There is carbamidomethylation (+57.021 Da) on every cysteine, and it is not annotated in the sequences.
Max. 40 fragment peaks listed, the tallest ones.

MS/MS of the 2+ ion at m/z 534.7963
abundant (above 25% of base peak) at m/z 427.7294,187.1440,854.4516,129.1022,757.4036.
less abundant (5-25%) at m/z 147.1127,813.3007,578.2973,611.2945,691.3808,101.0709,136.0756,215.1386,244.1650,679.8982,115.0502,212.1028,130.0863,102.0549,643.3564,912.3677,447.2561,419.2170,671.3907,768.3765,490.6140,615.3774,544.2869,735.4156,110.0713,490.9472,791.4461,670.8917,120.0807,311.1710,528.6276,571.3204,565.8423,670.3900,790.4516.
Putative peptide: TLPNVYHPK - 99%
PTMs: none
Formula: C50H77N13O13
Calculated mass: 1067.5764 Da
Precursor mass error: +1.6 ppm
Protein match: (4Fe-4S)-binding protein (DW712_02075, A0A139LSH4)
Neutral mass: 1067.578 Da
Ions assigned: y1 = 147.1127; y2 = 244.1650; y4 = 544.2869; y5 = 643.3564; y6 = 757.4036; y7 = 854.4516; y7^2+ = 427.7294; b2 = 215.1386; y1-H2O = 129.1022; y1-NH3 = 130.0863; y7-NH3^2+ = 419.2170; a2 = 187.1440; internal PN = 212.1028; internal PNV = 311.1710; internal PNVYH = 611.2945; imm H = 110.0713; imm Y = 136.0756

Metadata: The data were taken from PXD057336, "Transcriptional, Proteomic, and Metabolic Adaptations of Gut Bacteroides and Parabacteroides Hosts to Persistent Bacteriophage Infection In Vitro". The study asks how gut Bacteroides and Parabacteroides hosts adapt to persistent phage infection (crAss-like and other phages), allowing phage and host to coexist. Four phage-host pairs were serially co-cultured with phage, or without phage as controls, for 5 days in FAB medium, with 4 biological replicates each. Cell pellets and culture supernatants were collected at mid-log phase on day 5 for proteomics. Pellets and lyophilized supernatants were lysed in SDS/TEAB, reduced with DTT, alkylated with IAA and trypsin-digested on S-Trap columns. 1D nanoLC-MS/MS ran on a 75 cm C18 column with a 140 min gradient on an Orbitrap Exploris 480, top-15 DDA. Proteins were subjected to digestion with trypsin. Recorded with HCD fragmentation (instrument: Orbitrap Exploris 480).